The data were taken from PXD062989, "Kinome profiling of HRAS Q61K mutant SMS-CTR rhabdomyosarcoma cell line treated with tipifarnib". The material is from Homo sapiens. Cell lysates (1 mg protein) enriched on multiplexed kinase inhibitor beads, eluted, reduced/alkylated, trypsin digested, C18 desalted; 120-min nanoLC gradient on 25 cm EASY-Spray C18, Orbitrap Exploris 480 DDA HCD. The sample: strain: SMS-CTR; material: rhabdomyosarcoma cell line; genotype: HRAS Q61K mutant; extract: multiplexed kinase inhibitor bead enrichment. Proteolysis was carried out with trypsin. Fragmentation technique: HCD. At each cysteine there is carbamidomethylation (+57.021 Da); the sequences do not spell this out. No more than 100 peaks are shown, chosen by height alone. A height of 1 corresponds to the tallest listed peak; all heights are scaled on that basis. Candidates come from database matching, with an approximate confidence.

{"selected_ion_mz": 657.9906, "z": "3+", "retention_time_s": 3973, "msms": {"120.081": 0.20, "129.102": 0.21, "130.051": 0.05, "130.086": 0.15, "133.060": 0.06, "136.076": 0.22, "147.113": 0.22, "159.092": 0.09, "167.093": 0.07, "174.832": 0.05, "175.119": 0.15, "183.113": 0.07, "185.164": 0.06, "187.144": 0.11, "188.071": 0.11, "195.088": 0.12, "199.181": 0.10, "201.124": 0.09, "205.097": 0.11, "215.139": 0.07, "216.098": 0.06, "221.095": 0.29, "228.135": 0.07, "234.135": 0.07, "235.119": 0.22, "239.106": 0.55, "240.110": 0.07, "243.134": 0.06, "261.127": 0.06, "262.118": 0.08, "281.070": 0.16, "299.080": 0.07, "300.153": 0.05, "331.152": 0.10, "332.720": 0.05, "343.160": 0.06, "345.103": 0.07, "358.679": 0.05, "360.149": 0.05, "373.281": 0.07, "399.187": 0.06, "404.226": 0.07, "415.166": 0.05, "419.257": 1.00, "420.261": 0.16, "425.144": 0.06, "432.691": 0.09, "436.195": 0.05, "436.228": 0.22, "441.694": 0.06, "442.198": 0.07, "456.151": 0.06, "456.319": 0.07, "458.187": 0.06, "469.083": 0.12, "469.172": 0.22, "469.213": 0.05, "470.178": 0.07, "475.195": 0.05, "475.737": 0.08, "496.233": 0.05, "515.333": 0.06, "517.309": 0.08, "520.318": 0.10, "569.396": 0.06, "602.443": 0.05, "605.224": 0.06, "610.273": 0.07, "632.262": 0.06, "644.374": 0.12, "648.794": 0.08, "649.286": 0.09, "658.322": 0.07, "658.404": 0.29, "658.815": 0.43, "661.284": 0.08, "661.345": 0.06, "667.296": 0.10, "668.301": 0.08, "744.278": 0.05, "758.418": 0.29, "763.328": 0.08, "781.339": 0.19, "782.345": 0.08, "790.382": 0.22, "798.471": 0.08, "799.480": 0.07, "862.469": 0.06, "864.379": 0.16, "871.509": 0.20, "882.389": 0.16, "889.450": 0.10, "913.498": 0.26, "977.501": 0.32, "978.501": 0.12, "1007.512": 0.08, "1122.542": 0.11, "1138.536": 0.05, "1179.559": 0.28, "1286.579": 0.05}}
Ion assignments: 147.113 [y1+], 373.281 [y3+], 187.144 [y3++], 520.318 [y4+], 862.469 [y7+], 977.501 [y8+], 235.119 [b2+], 496.233 [b4+], 610.273 [b5+], 667.296 [b6+], 781.339 [b7+], 882.389 [b8+], 441.694 [b8++], 129.102 [y1-H2O+], 130.086 [y1-NH3+], 456.319 [y4-CH4SO+], 798.471 [y7-CH4SO+], 913.498 [y8-CH4SO+], 331.152 [b3-H2O+], 649.286 [b6-H2O+], 763.328 [b7-H2O+], 864.379 [b8-H2O+], 432.691 [b8-H2O++], 661.284 [b12-H2O++], 343.160 [int. LDN], 345.103 [int. DND], 458.187 [int. LDND], 120.081 [immonium F], 442.198 [b8++ M+1], 668.301 [b6+ M+1], 782.345 [b7+ M+1], 799.480 [y7-CH4SO+ M+1], 978.501 [y8+ M+1]
Call: HPNFNGNTLDNDIM(+15.99)LIK
Match confidence: very high
Modifications: oxidation on M14; Formula: C85H134N24O28S; Theoretical neutral mass: 1970.9520 Da; Precursor mass error: -1.0 ppm; Intensity explained: 32%; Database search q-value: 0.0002; Taxon: Sus scrofa; Measured neutral mass: 1970.950 Da